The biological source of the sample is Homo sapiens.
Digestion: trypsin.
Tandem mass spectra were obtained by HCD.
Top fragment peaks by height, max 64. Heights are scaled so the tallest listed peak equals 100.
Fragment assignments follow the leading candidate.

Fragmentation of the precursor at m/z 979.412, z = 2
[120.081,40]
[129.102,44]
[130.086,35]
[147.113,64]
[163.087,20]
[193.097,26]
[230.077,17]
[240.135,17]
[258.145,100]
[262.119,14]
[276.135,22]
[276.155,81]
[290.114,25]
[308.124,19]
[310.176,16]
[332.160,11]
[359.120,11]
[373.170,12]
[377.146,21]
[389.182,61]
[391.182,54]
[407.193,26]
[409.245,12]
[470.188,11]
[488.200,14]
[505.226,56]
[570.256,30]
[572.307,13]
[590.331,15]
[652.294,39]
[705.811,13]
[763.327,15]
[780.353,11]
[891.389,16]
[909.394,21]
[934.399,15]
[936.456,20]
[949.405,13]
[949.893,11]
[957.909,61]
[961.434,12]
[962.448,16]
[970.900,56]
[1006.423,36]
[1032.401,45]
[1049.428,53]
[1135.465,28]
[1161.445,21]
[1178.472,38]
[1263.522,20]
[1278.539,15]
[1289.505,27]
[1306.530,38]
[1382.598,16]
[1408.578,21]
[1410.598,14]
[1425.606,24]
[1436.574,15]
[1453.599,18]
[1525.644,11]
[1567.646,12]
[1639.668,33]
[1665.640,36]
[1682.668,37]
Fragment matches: 147.113 y(1); 276.155 y(2); 391.182 y(3); 505.226 y(4); 652.294 y(5); 780.353 y(6); 909.394 y(7); 705.811 y(11)(2+); 1525.644 y(12); 763.327 y(12)(2+); 934.399 b(7); 1049.428 b(8); 1178.472 b(9); 1306.530 b(10); 1453.599 b(11); 1567.646 b(12); 1682.668 b(13); 129.102 y(1)-H2O; 130.086 y(1)-NH3; 258.145 y(2)-H2O; 373.170 y(3)-H2O; 488.200 y(4)-NH3; 891.389 y(7)-H2O; 1135.465 y(9)-H2O; 1032.401 b(8)-NH3; 1161.445 b(9)-NH3; 1289.505 b(10)-NH3; 1436.574 b(11)-NH3; 1665.640 b(13)-NH3; 163.087 a(1); 1278.539 a(10); 1425.606 a(11); 970.900 prec-NH3(2+); 230.077 int. ND; 262.119 int. FN; 276.135 int. QF; 359.120 int. NDE; 377.146 int. FND; 120.081 immonium F
Proposed peptide: [+43.0058]-FQNDRTEDEQFNDEK (confident, 99%)
Modifications: carbamylation on the N-terminus | Monoisotopic mass: 1956.8086 Da | Explained intensity: 69% | Source protein: Calcium-binding protein 39 (CAB39, Q9Y376) | Protein positions: 309-323 | Organism: Homo sapiens | Precursor neutral mass: 1956.809 Da | Residues the ladder does not order: F1-N3, R5-E7